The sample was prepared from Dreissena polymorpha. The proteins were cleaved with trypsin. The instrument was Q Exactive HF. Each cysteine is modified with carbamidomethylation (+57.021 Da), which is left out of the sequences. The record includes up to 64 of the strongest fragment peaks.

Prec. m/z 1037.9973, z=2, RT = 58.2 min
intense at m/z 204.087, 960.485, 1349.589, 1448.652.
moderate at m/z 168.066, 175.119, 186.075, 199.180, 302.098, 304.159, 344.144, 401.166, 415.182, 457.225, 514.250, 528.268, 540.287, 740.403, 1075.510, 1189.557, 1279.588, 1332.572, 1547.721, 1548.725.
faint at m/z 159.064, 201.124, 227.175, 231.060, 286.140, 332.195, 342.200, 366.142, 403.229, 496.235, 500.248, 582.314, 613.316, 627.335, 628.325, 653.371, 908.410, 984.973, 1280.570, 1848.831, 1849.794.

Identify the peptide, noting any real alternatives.
IIDDAVVCNDGYSLHVER
Confidence in the match: 0.99
Could also be: -

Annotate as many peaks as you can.
  175.12 y1+
  199.18 a2+
  201.12 SL internal
  227.18 b2+
  231.06 DD internal
  286.14 DAV internal
  302.10 DDA internal
  304.16 y2+
  342.20 b3+
  344.14 IDD internal
  401.17 DDAV internal
  403.23 y3+
  415.18 IDDA internal
  457.23 b4+
  528.27 b5+
  540.29 y4+
  627.34 b6+
  653.37 y5+
  740.40 y6+
  960.49 y8+
  1075.51 y9+
  1189.56 y10+
  1332.57 y11-NH3+
  1349.59 y11+
  1448.65 y12+
  1547.72 y13+
  1548.73 y13+ iso1
  1848.83 y16+

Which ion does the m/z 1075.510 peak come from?
Peak at m/z 1075.510, assigned y9+: the last 9 residues (DGYSLHVER), charge 1+.

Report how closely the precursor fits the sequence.
Error +0.5 ppm vs. calculated m/z 1037.9968.

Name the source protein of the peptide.
EGF-like domain-containing protein (DPMN_152491, A0A9D4J7Z3), residues 44 to 61.

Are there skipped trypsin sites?
No site was missed.